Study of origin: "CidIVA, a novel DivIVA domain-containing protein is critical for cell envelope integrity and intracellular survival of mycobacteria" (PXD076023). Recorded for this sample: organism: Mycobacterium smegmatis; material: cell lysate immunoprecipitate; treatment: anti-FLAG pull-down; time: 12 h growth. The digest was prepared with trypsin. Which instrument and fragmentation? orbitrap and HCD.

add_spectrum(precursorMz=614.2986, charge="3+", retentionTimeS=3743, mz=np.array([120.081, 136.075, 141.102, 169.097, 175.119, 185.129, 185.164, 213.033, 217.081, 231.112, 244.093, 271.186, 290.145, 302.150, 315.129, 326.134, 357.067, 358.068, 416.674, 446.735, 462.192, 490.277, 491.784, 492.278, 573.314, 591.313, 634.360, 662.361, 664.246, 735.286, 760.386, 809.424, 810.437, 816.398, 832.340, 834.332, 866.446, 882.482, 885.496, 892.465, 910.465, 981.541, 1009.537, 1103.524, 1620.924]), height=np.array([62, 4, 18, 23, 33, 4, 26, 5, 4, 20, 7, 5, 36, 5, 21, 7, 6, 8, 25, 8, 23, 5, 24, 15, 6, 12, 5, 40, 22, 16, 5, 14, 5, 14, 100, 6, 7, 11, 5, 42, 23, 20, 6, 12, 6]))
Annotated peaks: y1 = 175.12; y2 = 290.15; y4 = 462.19; y6 = 664.25; y7 = 735.29; y8 = 832.34; y8^2 = 416.67; b4 = 490.28; b6 = 662.36; b7 = 809.42; b8 = 910.47; b9 = 1009.54; b5-H2O = 573.31; b8-H2O = 892.47; b8-H2O^2 = 446.74; a8 = 882.48; PA-CO internal = 141.10; PA internal = 169.10; imm(F) = 120.08; imm(Y) = 136.08
Peptide matches: {"RGYITAFTVPASDGDDR": "99%"}
Modifications: none
Molecular formula: C79H121N23O28
Calculated mass: 1839.8751 Da
Precursor mass error: -0.6 ppm
Matched intensity: 67%
Bonds covered: 10 of 16
Observed mass: 1839.874 Da
Residues whose order the peaks leave open: R1-I4, T5-A6, S12-D13, G14-D15